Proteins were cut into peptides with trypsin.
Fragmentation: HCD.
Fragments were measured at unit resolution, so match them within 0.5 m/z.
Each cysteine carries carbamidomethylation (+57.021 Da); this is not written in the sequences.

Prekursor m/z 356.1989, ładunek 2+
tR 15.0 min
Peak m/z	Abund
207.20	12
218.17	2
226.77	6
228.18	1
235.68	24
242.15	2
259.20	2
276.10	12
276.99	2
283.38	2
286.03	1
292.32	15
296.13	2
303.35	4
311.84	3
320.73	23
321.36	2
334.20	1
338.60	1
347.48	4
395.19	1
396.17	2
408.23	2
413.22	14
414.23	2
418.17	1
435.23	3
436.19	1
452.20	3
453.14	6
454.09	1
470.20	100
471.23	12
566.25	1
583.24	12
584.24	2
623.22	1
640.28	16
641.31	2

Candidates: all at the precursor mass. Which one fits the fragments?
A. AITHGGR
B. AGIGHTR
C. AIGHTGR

The answer is AGIGHTR, option B. Ion matches (b and y): 3 for A, 11 for B and 5 for C.

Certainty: 99%
Annotation: y2 at 276.10, y3 at 413.22, y4 at 470.20, y4 2+ at 235.68, y5 at 583.24, y5 2+ at 292.32, y6 at 640.28, y6 2+ at 320.73, y4-H2O at 452.20, y4-NH3 at 453.14, y3 13C at 414.23, y4-NH3 13C at 454.09, y4 13C at 471.23, y5 13C at 584.24, y6 13C at 641.31